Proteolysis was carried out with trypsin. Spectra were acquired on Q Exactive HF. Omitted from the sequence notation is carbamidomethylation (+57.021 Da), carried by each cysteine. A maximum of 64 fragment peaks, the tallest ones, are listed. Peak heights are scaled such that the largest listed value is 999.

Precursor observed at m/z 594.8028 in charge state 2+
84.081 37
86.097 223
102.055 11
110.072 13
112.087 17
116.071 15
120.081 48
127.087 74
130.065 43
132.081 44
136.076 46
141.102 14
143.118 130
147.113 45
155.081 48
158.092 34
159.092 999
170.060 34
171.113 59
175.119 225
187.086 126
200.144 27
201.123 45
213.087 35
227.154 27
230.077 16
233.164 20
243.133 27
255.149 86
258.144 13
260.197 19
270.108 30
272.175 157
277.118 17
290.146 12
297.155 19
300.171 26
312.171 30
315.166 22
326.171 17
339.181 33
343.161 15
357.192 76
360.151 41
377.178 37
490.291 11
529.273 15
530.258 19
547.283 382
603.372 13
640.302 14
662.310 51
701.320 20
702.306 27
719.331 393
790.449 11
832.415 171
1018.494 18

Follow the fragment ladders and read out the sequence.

Precursor neutral mass is 1187.591 Da (m/z 594.8028, charge state 2+).

For the y series, read from the C-terminus and start from water plus a proton (19.018):
y1 175.119: +156.101 = R
y2 290.146: +115.027 = D
y3 377.178: +87.032 = S
y5 547.283: +170.105 = a gap, perhaps A + V, or G + L/I
y6 662.310: +115.027 = D
y7 719.331: +57.021 = G
y8 832.415: +113.084 = L/I
y9 1018.494: +186.079 = W
Subtract the last y ion from the whole peptide (MH+): 170.10 = a gap, perhaps A + V, or G + L/I

Here is the b series, read from the N-terminus and starting from a proton (1.007):
b2 171.113: +170.106 = a gap, perhaps A + V, or G + L/I
b3 357.192: +186.079 = W

Partial sequence: <170.106>WLGD<170.105>SDR. Leu and Ile weigh the same, so both are written L.

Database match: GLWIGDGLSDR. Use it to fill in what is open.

Gap 170.106 -> GL (170.106)
Gap 170.105 -> GL (170.106)
Its calculated mass is 1187.593 Da, and the precursor gives 1187.591.

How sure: 99%
Marked peaks: 86.097 (immonium L/I), 112.087 (immonium R-NH3), 143.118 (a(2)), 158.092 (y(1)-NH3), 159.092 (immonium W), 171.113 (b(2)), 175.119 (y(1)), 201.123 (internal LS), 230.077 (internal GDG), 258.144 (internal GLS), 272.175 (internal LW-CO), 290.146 (y(2)), 300.171 (internal LW), 339.181 (b(3)-H2O), 343.161 (internal IGDG), 357.192 (b(3)), 360.151 (y(3)-NH3), 377.178 (y(3)), 529.273 (y(5)-H2O), 530.258 (y(5)-NH3), 547.283 (y(5)), 662.310 (y(6)), 701.320 (y(7)-H2O), 702.306 (y(7)-NH3), 719.331 (y(7)), 832.415 (y(8)), 1018.494 (y(9))